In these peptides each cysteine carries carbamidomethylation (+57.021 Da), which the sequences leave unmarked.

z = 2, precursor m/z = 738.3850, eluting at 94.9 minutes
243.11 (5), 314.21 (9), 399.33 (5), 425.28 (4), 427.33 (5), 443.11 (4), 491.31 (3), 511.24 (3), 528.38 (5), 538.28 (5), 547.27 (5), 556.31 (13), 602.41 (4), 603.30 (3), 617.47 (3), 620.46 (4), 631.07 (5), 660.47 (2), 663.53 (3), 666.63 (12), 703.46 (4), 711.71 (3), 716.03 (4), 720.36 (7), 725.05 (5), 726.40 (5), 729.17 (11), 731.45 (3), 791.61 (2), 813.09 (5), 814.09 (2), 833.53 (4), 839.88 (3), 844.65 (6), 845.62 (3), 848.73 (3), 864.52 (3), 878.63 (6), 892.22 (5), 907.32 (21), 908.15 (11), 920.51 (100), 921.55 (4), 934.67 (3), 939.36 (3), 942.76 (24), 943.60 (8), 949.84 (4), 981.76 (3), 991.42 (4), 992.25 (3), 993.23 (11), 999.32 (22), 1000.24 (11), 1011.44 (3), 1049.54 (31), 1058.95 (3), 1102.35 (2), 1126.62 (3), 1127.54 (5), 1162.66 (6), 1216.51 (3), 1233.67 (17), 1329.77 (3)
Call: LEALEPFESAEIK (confident, 99%)
PTMs: none
Error: -0.1 ppm
Cleavages seen: 7 of 12
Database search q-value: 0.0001
Protein: Glutamate--tRNA ligase (gltX, A6QEI0)
Protein positions: 418-430
Protein's organism: Staphylococcus aureus
Measured neutral mass: 1474.755 Da
Annotated peaks:
- 243.11: b2
- 314.21: b3
- 399.33: a4
- 427.33: b4
- 528.38: a5
- 538.28: b5-H2O
- 547.27: y5
- 556.31: b5
- 617.47: y11^2+
- 729.17: p-H2O^2+
- 920.51: y8
- 921.55: y8 isotope
- 1049.54: y9
- 1162.66: y10
- 1216.51: b11
- 1233.67: y11
- 1329.77: b12

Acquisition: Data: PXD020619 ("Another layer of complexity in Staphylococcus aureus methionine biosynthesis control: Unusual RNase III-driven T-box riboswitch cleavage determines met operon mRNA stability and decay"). Source organism: Staphylococcus aureus subsp. aureus str. Newman. Recorded for this sample: strain: Newman; material: cells; medium: chemically defined medium without methionine; treatment: methionine addition after methionine deprivation; dose: 10 mM methionine; time: 240 min after methionine addition; method: Orbitrap Elite, label-free. Protease: trypsin. Ion dissociation was performed by CID. The fragment scans are low resolution (about ±0.5 m/z).